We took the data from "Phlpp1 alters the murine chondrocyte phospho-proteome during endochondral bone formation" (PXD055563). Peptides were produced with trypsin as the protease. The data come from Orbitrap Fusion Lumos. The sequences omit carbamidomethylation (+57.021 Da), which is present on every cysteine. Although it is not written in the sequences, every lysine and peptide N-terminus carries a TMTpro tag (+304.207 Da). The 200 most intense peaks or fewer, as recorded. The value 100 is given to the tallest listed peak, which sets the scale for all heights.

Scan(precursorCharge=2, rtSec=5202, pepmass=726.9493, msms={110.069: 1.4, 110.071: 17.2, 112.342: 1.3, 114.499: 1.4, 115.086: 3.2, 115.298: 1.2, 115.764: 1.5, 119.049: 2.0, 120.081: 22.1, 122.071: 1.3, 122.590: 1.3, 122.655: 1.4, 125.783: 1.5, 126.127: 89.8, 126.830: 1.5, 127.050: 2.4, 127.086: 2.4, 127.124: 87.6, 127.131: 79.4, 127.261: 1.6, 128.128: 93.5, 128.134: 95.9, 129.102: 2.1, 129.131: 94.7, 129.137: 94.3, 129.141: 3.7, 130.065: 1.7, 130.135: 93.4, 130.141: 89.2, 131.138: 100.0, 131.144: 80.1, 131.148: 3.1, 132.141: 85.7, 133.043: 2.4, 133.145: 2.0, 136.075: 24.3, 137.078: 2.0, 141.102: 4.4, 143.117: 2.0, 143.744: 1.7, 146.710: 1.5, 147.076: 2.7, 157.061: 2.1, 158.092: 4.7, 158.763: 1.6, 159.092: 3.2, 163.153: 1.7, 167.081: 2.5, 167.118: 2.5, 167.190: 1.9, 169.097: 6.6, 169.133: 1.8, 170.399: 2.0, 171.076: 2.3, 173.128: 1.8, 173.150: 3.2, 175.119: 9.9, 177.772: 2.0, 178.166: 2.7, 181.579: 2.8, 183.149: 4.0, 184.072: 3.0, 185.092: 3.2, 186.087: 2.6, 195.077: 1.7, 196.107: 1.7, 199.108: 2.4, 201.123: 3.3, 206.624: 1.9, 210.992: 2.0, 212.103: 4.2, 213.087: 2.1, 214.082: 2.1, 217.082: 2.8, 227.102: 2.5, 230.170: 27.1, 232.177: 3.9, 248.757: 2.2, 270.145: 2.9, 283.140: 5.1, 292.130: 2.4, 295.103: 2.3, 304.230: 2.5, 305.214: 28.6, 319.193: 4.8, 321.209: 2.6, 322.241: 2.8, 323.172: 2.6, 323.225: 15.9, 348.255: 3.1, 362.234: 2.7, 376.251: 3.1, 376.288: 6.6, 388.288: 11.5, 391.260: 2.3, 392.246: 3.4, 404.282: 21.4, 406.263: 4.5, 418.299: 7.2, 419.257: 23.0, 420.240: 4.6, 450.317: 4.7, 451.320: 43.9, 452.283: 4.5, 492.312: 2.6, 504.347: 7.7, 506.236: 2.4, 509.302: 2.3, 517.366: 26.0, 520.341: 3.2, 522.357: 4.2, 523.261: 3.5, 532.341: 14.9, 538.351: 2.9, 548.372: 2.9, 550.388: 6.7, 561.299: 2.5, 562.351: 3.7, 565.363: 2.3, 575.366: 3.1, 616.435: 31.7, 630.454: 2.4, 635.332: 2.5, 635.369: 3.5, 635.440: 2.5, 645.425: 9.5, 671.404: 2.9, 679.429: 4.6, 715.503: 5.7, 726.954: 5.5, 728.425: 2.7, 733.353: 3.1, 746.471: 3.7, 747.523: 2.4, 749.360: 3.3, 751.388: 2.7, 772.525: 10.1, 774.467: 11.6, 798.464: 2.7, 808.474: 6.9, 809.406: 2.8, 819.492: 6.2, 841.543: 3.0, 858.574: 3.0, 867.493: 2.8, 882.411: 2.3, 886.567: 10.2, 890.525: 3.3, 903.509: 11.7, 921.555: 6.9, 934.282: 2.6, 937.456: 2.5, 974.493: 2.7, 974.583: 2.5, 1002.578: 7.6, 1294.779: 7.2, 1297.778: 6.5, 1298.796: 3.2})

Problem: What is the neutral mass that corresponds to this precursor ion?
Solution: 1451.884 Da = 2 × (m/z − 1.00728).

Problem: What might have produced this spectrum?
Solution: NILEEVK [very high]

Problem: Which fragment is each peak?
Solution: y1 451.320, y2 550.388, y3 679.429, y4 808.474, y5 921.555, b1 419.257, b2 532.341, b3 645.425, b4 774.467, b5 903.509, b6 1002.578, a1 391.260, a2 504.347, a4 746.471, a6 974.583, precursor++ 726.954, tag ion 305.214, reporter 126.127, reporter 127.124, reporter 127.131, reporter 128.128, reporter 128.134, reporter 129.131, reporter 129.137, reporter 129.141, reporter 130.135, reporter 130.141, reporter 131.138, reporter 131.144, reporter 131.148, reporter 132.141, reporter 133.145

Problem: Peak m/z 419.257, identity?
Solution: The peak at m/z 419.257 comes from b1, that is, the first residue (N), charge 1+.

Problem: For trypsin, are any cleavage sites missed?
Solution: No.